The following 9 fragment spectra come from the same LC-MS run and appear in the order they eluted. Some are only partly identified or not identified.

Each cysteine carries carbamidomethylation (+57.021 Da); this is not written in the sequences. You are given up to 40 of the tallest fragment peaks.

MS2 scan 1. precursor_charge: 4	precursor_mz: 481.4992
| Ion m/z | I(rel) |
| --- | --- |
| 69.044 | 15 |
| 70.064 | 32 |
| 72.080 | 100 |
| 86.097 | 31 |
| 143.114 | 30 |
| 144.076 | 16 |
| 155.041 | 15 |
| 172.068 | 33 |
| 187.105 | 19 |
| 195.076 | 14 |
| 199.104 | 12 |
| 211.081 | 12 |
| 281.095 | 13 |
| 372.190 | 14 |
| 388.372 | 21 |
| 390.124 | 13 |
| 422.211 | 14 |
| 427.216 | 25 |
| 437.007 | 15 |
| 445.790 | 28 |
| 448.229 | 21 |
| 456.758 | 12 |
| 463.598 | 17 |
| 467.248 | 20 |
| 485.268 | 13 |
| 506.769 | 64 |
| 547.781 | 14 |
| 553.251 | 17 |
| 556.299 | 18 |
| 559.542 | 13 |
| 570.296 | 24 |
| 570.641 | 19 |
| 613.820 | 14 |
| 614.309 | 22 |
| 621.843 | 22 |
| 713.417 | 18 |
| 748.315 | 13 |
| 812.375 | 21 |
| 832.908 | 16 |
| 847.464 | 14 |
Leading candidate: not identified

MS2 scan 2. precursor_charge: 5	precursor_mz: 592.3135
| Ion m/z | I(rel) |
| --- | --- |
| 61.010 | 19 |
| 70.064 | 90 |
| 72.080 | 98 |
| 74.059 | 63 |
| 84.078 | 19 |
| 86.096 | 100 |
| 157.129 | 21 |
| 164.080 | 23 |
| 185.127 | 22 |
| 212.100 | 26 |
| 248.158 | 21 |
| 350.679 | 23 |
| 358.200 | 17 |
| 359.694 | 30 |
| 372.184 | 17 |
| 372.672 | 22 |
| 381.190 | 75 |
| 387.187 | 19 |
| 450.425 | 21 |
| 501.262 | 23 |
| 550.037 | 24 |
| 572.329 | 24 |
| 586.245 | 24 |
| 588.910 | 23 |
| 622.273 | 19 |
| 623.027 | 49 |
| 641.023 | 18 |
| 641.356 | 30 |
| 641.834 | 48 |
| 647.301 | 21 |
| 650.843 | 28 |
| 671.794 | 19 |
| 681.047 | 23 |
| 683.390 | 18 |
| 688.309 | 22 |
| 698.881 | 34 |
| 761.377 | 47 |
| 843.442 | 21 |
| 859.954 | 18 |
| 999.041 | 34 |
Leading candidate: none found

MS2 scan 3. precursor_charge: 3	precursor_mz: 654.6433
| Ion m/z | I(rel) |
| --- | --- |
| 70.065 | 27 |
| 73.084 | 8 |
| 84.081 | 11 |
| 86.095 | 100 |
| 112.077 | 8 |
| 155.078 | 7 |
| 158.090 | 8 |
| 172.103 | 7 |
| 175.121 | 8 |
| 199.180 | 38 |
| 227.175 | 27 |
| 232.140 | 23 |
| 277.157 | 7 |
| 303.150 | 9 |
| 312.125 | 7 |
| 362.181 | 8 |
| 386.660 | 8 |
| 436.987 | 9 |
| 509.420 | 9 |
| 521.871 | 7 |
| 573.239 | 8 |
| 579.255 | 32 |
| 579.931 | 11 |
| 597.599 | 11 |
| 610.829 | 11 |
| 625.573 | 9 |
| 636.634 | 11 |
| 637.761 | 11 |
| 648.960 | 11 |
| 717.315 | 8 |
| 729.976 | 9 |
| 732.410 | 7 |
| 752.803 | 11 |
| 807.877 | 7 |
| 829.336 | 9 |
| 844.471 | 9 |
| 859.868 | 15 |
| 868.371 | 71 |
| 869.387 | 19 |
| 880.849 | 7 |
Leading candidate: unassigned

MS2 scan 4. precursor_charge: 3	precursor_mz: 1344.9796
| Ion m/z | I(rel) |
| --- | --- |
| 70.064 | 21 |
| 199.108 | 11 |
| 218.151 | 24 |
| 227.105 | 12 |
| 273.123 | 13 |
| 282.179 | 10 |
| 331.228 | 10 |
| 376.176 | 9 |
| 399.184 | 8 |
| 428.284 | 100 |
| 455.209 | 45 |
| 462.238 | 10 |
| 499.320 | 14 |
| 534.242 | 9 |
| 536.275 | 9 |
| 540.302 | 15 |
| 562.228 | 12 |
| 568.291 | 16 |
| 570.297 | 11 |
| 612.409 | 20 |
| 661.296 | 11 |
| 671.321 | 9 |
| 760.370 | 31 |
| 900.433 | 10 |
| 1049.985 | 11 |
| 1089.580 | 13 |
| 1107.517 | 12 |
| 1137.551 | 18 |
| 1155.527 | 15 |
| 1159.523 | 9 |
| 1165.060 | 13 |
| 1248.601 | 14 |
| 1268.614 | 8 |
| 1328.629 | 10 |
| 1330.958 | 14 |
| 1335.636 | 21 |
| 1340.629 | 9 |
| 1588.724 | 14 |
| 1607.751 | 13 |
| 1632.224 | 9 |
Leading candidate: unassigned

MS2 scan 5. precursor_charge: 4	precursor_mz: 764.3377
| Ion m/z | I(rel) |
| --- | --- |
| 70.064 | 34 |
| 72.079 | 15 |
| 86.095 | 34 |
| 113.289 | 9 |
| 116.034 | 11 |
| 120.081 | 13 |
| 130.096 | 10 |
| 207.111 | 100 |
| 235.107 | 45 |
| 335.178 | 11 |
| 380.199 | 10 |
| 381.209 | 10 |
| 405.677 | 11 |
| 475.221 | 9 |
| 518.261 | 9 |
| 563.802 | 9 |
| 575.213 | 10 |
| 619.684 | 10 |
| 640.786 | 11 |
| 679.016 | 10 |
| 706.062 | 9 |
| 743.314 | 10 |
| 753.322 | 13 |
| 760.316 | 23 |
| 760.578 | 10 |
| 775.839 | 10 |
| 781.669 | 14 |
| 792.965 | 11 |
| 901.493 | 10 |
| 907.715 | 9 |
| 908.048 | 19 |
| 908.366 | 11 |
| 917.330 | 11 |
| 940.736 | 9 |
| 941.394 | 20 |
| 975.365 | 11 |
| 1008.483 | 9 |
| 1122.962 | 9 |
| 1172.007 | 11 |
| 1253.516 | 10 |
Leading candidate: unknown

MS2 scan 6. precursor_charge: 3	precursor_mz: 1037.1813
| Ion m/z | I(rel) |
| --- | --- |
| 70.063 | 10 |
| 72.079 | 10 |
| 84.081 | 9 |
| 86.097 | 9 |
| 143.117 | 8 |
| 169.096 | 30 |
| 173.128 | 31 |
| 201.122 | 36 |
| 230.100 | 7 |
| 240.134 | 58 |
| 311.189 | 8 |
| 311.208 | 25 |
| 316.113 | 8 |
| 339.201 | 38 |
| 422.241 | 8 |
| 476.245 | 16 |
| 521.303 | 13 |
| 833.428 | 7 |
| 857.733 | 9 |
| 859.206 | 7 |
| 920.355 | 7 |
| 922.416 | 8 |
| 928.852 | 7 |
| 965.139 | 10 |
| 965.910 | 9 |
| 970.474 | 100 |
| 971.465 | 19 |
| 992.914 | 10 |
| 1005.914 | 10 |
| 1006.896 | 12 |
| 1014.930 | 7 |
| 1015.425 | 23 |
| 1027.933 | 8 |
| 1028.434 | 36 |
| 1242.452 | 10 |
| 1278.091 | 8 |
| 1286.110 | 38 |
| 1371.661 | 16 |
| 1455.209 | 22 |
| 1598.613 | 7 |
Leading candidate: unknown

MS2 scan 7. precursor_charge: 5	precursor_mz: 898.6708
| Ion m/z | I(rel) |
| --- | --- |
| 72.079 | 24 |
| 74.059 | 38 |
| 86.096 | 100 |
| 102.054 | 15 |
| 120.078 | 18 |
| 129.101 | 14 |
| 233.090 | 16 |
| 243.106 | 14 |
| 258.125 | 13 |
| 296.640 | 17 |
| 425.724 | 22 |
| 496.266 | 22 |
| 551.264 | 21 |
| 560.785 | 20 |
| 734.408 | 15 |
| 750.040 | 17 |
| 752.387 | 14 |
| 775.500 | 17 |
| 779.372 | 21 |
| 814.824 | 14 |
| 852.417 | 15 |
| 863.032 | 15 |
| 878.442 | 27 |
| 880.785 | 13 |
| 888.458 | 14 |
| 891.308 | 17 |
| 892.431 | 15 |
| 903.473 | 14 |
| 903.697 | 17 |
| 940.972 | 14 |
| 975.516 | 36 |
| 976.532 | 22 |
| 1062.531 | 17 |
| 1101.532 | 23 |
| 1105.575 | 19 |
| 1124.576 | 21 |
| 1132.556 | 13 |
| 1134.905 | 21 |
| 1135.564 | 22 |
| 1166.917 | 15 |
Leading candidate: none found

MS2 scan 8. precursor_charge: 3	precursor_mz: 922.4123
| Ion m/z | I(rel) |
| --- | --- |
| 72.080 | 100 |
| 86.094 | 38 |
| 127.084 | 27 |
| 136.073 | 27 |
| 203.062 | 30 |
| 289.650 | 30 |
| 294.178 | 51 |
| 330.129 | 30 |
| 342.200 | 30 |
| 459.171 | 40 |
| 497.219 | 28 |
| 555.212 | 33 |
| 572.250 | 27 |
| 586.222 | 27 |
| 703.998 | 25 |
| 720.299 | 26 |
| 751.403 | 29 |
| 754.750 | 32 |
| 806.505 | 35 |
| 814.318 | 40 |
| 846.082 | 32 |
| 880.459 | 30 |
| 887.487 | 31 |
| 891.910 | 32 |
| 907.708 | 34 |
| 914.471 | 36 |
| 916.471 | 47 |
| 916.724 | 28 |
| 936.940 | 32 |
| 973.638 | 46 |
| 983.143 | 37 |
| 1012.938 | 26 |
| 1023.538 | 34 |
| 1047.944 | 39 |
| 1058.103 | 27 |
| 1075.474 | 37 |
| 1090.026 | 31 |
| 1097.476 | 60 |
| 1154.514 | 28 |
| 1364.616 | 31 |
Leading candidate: DDVELVAVNDPFITTDYMTYMFK with a potassium ion in place of a proton (+37.956 Da) (unlocalised) 0.30
Peak assignments:
* 294.178 = y2
* 1047.944 = y17 2+
* 1097.476 = y18 2+
* 330.129 = b3
* 459.171 = b4
* 572.250 = b5
* 203.062 = a2
* 916.724 = precursor-NH3 3+
* 342.200 = int. VEL
* 72.080 = immonium V
* 86.094 = immonium L/I
* 136.073 = immonium Y

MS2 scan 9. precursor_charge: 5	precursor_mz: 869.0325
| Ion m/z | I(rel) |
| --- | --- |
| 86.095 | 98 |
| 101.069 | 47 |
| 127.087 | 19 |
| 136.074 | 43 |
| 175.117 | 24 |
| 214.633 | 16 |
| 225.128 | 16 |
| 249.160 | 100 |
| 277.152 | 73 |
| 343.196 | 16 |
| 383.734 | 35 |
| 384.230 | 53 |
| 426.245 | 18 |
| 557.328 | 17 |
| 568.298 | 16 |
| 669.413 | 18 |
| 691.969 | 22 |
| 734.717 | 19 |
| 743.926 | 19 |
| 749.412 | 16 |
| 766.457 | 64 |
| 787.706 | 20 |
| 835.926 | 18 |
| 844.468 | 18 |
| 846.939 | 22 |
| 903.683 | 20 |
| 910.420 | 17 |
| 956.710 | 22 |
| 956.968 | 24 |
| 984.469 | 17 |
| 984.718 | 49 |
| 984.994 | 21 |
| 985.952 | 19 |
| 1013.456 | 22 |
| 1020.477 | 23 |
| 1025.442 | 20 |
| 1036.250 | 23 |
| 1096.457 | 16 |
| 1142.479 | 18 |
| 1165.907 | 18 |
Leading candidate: LYIQTLDPADEDKFDFDILDTTTIWPEDLIPLQPVGR with a potassium ion in place of a proton (+37.956 Da); the site is not settled 0.40
Peak assignments:
* 175.117 = y1
* 214.633 = y4 2+
* 669.413 = y6
* 766.457 = y7
* 383.734 = y7 2+
* 835.926 = y14 2+
* 277.152 = b2
* 749.412 = y7-NH3
* 249.160 = a2
* 343.196 = int. IQT
* 86.095 = immonium L/I
* 101.069 = immonium Q
* 136.074 = immonium Y

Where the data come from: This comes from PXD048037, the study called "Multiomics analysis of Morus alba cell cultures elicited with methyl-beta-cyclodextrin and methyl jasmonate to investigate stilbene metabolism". Biological source: Morus alba. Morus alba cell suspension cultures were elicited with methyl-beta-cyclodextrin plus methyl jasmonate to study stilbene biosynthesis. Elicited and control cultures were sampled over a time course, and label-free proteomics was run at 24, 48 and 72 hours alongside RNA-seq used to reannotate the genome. Conditions of this sample: material: suspension culture cells; extract: total protein, phenol extraction, tryptic digest. For digestion, trypsin was used. Note that the data were acquired on 6550 iFunnel Q-TOF LC/MS with CID fragmentation.